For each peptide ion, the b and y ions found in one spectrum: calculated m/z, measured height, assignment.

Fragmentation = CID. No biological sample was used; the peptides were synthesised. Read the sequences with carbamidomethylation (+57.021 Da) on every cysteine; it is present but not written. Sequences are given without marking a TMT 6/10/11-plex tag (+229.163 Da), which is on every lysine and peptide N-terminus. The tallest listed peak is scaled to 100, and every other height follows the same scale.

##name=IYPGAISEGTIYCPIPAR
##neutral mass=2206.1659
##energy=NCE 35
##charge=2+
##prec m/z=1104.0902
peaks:
343.254, 30.0 b1
506.318, 60.0 b2
553.346, 9.0 y5
660.392, 7.0 b4
713.376, 11.0 y6
731.429, 20.0 b5
802.909, 2.0 y15(2+)
844.513, 22.0 b6
851.435, 4.0 y16(2+)
876.440, 21.0 y7
931.545, 6.0 b7
989.524, 13.0 y8
1060.588, 18.0 b8
1147.593, 35.0 y10
1218.657, 3.0 b10
1276.635, 9.0 y11
1331.741, 8.0 b11
1363.667, 39.0 y12
1476.752, 17.0 y13
1494.804, 9.0 b12
1547.789, 6.0 y14
1604.810, 14.0 y15
1654.835, 3.0 b13
1701.863, 100.0 y16
1864.926, 42.0 y17
$$$$

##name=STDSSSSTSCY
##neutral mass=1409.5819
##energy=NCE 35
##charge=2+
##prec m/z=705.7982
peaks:
317.202, 1.7 b1
342.112, 54.2 y2
418.250, 5.1 b2
429.144, 42.4 y3
530.192, 27.1 y4
533.277, 15.3 b3
617.224, 25.4 y5
620.309, 16.9 b4
791.288, 10.2 y7
794.373, 37.3 b6
878.320, 5.1 y8
881.405, 39.0 b7
982.453, 91.5 b8
993.347, 3.4 y9
1069.485, 100.0 b9
1229.515, 6.8 b10
$$$$

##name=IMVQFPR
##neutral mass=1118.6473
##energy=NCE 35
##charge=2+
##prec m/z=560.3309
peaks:
175.119, 7.0 y1
272.172, 13.0 y2
343.254, 36.0 b1
419.240, 9.0 y3
474.295, 39.0 b2
547.299, 13.0 y4
573.363, 28.0 b3
646.367, 25.0 y5
701.422, 84.0 b4
777.408, 100.0 y6
848.490, 83.0 b5
945.543, 6.0 b6
$$$$

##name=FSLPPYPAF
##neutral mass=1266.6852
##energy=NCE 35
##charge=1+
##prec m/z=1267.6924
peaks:
377.239, 2.0 b1
464.271, 12.0 b2
497.239, 2.0 y4
577.355, 42.0 b3
594.292, 2.0 y5
674.407, 6.0 b4
691.345, 100.0 y6
771.460, 1.0 b5
804.429, 5.0 y7
891.461, 1.0 y8
934.524, 49.0 b6
1031.576, 2.0 b7
1102.613, 24.0 b8
$$$$

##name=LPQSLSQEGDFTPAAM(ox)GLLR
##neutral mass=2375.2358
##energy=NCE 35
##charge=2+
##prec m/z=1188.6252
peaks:
343.254, 22.2 b1
655.398, 11.1 b4
768.482, 33.3 b5
844.471, 44.4 y8
855.514, 11.1 b6
945.519, 22.2 y9
983.572, 22.2 b7
1017.502, 66.7 y19(2+)
1092.587, 77.8 y10
1112.615, 44.4 b8
1264.635, 33.3 y12
1284.663, 100.0 b10
1393.678, 11.1 y13
1431.732, 22.2 b11
1532.779, 44.4 b12
1608.769, 22.2 y15
$$$$

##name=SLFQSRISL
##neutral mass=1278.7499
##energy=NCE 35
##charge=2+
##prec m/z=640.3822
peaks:
219.134, 3.8 y2
317.202, 19.2 b1
430.286, 23.1 b2
474.777, 100.0 b6(2+)
488.319, 3.8 y4
531.319, 15.4 b7(2+)
575.351, 73.1 y5
577.355, 34.6 b3
703.410, 11.5 y6
705.413, 46.1 b4
792.445, 11.5 b5
850.478, 30.8 y7
963.562, 23.1 y8
$$$$

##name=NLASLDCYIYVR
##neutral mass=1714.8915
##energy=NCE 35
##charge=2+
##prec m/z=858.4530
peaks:
344.213, 28.0 b1
437.251, 9.0 y3
457.297, 32.0 b2
528.334, 29.0 b3
550.335, 4.0 y4
551.273, 2.0 y8(2+)
615.366, 21.0 b4
713.398, 6.0 y5
728.450, 12.0 b5
843.477, 81.0 b6
873.429, 100.0 y6
988.456, 16.0 y7
1003.508, 12.0 b7
1101.540, 11.0 y8
1166.571, 16.0 b8
1188.572, 34.0 y9
1259.609, 39.0 y10
1279.655, 18.0 b9
1372.693, 15.0 y11
1442.719, 8.0 b10
1541.787, 8.0 b11
$$$$

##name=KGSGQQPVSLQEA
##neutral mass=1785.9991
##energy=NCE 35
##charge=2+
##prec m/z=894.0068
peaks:
347.156, 1.0 y3
522.814, 20.0 b6(2+)
571.340, 8.0 b7(2+)
587.428, 7.0 b1
620.874, 52.0 b8(2+)
644.450, 1.0 b2
646.341, 1.0 y6
664.390, 38.0 b9(2+)
720.932, 24.0 b10(2+)
731.482, 3.0 b3
743.393, 18.0 y7
784.962, 53.0 b11(2+)
788.503, 3.0 b4
849.483, 100.0 b12(2+)
871.452, 2.0 y8
916.562, 13.0 b5
1044.620, 61.0 b6
1200.585, 2.0 y12
1240.741, 19.0 b8
1327.773, 6.0 b9
1440.858, 8.0 b10
$$$$

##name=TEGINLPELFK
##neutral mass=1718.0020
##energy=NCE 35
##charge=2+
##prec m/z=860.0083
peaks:
331.218, 10.0 b1
376.276, 63.0 y1
460.260, 26.0 b2
517.282, 24.0 b3
523.344, 30.0 y2
601.871, 17.0 y8(2+)
630.366, 29.0 b4
636.428, 43.0 y3
744.409, 100.0 b5
765.471, 8.0 y4
862.524, 18.0 y5
954.546, 2.0 b7
975.608, 23.0 y6
1083.588, 25.0 b8
1089.651, 39.0 y7
1196.672, 15.0 b9
1202.735, 6.0 y8
1259.756, 29.0 y9
1343.741, 33.0 b10
1388.799, 10.0 y10
$$$$

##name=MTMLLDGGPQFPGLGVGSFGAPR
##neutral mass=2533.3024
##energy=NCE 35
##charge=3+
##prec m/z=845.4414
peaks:
272.172, 10.0 y2
317.669, 3.3 y6(2+)
343.209, 30.0 y3
361.211, 6.7 b1
400.230, 23.3 y4
424.225, 6.7 y9(2+)
547.299, 26.7 y5
557.804, 50.0 y12(2+)
593.299, 6.7 b3
631.338, 16.7 y13(2+)
634.331, 23.3 y6
691.352, 70.0 y7
695.367, 6.7 y14(2+)
706.383, 23.3 b4
743.894, 50.0 y15(2+)
772.404, 20.0 y16(2+)
790.421, 10.0 y8
800.915, 53.4 y17(2+)
819.467, 76.7 b5
858.429, 3.3 y18(2+)
914.971, 6.7 y19(2+)
934.494, 30.0 b6
960.526, 6.7 y10
991.515, 23.3 b7
1017.548, 6.7 y11
1048.537, 56.7 b8
1087.557, 6.7 y22(2+)
1114.600, 100.0 y12
1261.669, 6.7 y13
1273.648, 20.0 b10
1420.717, 30.0 b11
1517.769, 6.7 b12
$$$$

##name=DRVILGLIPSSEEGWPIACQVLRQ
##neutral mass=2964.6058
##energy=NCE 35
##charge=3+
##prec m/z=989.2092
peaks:
345.197, 2.0 b1
413.771, 1.0 b5(2+)
416.262, 3.0 y3
442.282, 3.0 b6(2+)
498.824, 11.0 b7(2+)
515.330, 2.0 y4
542.800, 10.0 y9(2+)
555.366, 17.0 b8(2+)
600.367, 1.0 b3
635.840, 4.0 y10(2+)
643.389, 5.0 y5
647.408, 3.0 b10(2+)
690.924, 2.0 b11(2+)
713.451, 4.0 b4
728.872, 1.0 y12(2+)
755.446, 16.0 b12(2+)
803.419, 13.0 y6
819.967, 30.0 b13(2+)
826.535, 3.0 b5
836.909, 1.0 y14(2+)
848.478, 42.0 b14(2+)
874.456, 27.0 y7
883.556, 6.0 b6
928.952, 24.0 y16(2+)
941.517, 97.0 b15(2+)
996.640, 9.0 b7
1042.036, 1.0 y18(2+)
1046.586, 6.0 b17(2+)
1082.104, 10.0 b18(2+)
1084.593, 100.0 y9
1109.724, 45.0 b8
1162.120, 2.0 b19(2+)
1226.149, 3.0 b20(2+)
1270.672, 6.0 y10
1275.683, 10.0 b21(2+)
1293.809, 2.0 b10
1311.215, 2.0 y23(2+)
1327.694, 14.0 y11
1332.225, 8.0 b22(2+)
1410.276, 5.0 b23(2+)
1456.737, 5.0 y12
1509.884, 2.0 b12
1585.779, 2.0 y13
1638.926, 3.0 b13
1672.811, 2.0 y14
1695.948, 4.0 b14
1759.843, 1.0 y15
1856.896, 9.0 y16
1882.027, 5.0 b15
$$$$

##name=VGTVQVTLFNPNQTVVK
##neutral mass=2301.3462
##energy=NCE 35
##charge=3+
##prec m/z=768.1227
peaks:
376.276, 40.9 y1
475.344, 100.0 y2
507.811, 27.3 y7(2+)
564.832, 27.3 y8(2+)
574.413, 31.8 y3
586.376, 9.1 b4
638.367, 9.1 y9(2+)
675.460, 27.3 y4
694.909, 4.5 y10(2+)
714.435, 13.6 b5
803.519, 9.1 y5
813.503, 18.2 b6
914.551, 27.3 b7
1014.615, 50.0 y7
1027.635, 22.7 b8
1128.657, 18.2 y8
1174.703, 31.8 b9
1275.726, 4.5 y9
1288.746, 31.8 b10
$$$$

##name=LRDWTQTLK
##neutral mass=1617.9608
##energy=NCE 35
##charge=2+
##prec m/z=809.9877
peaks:
343.254, 7.5 b1
359.737, 2.5 y4(2+)
376.276, 47.5 y1
489.360, 17.5 y2
499.355, 17.5 b2
515.288, 1.2 b6(2+)
565.811, 3.8 b7(2+)
590.407, 20.0 y3
614.382, 80.0 b3
622.353, 6.2 b8(2+)
638.864, 6.2 y8(2+)
718.466, 12.5 y4
819.514, 11.2 y5
901.509, 6.2 b5
1005.593, 100.0 y6
1029.568, 10.0 b6
1120.620, 30.0 y7
1130.616, 7.5 b7
1243.700, 27.5 b8
1276.721, 2.5 y8
$$$$